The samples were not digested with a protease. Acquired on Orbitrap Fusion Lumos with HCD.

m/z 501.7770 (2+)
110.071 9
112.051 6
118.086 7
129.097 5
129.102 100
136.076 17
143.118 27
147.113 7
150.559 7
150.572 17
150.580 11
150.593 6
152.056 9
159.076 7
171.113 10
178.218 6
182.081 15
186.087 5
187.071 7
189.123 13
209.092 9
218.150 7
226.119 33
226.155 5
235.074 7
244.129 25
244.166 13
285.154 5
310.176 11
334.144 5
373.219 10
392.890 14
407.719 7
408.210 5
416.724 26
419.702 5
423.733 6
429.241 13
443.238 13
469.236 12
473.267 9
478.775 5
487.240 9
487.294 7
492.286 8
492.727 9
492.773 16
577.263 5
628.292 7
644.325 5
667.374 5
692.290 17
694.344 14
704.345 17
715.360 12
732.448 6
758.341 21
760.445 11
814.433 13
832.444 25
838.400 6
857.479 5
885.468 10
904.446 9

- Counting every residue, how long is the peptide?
  The peptide is 9 residues long.

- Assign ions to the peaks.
  y1	118.09
y2	189.12
y6	704.35
y7	832.44
y7^2	416.72
y8^2	473.27
b2	171.11
b7	814.43
b7^2	407.72
b8	885.47
b8^2	443.24
y7-NH3^2	408.21
b6-H2O	667.37
a2	143.12
prec-H2O^2	492.77

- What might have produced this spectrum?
  GLKEKEEAV [very high]

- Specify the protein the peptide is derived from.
  RNA-binding protein 42 (RBM42, Q9BTD8), residues 244 to 252.